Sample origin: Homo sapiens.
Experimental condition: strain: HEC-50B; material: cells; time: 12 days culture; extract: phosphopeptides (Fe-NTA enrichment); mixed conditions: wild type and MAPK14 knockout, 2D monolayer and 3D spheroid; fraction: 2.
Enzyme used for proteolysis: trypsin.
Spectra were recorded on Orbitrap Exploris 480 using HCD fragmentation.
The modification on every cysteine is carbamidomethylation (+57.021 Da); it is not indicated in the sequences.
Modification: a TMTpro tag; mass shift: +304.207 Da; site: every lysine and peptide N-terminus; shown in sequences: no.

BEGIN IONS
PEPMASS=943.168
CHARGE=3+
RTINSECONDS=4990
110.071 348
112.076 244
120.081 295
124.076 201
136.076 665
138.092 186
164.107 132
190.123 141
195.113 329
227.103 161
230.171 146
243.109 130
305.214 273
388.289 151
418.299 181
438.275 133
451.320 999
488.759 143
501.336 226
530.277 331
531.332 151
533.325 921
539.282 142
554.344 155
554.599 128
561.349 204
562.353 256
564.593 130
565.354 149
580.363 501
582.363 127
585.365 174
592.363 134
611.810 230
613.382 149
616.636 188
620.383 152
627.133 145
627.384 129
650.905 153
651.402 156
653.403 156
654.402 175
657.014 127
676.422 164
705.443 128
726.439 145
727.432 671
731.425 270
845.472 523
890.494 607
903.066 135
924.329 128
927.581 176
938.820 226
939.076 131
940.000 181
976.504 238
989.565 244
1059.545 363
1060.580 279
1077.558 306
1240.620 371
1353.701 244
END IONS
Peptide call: LDPTNMTYITNQAAVYFEK
Confidence in the match: very high
Other candidates: nothing close
Elemental formula: C116[13C]14H201N25[15N]4O38S
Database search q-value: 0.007
Protein match: Stress-induced-phosphoprotein 1 (STIP1, P31948)
Location: 254-272
Taxon: Homo sapiens
Measured neutral mass: 2826.482 Da
Peptide ends: one end was not made by the enzyme
Fragment ions: 451.32 y1+, 533.33 b2+, 727.43 y3+, 136.08 Y immonium, 890.49 y4+, 845.47 b5+, 580.36 y2+, 1240.62 b8+, 1059.55 b7-H2O+, 1077.56 b7+, 120.08 F immonium, 305.21 cleaved tag, 731.43 b4+, 562.35 y2-H2O+, 1353.70 b9+, 989.57 y5+, 976.50 b6+, 418.30 b1+, 243.11 NQ internal